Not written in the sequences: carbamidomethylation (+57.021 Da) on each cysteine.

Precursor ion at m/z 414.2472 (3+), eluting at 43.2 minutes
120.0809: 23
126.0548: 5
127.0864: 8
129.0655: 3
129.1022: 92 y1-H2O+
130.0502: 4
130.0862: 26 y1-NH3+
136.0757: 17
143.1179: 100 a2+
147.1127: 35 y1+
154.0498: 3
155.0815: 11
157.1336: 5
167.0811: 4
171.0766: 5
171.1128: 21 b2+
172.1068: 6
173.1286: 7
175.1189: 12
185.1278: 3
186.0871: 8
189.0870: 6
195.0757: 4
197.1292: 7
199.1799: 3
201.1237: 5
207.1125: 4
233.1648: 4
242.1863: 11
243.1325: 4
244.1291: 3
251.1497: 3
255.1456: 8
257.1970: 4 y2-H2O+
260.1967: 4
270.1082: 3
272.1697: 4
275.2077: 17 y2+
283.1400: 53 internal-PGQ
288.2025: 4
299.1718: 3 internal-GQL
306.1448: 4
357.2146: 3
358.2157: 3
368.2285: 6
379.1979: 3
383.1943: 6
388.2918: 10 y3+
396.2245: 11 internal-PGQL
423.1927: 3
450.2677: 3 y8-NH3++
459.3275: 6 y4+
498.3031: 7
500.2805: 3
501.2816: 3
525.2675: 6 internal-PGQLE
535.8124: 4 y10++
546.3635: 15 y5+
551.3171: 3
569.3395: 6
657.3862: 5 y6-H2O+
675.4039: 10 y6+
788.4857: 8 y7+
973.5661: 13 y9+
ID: AVPGQLESALKK
Estimated confidence: secure
Modifications: none; Calculated mass: 1239.7187 Da; Protein: Fe-hydrogenase large subunit family protein (TDE_1277, Q73N78); Organism: Treponema denticola; Order not shown by the fragments: A1-V2, G4-Q5

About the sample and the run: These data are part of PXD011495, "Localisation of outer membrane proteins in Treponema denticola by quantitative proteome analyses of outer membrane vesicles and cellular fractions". Taxon: Treponema denticola ATCC 35405. Recorded for this sample: strain: ATCC 35405. Digested with trypsin. Acquired on Q Exactive.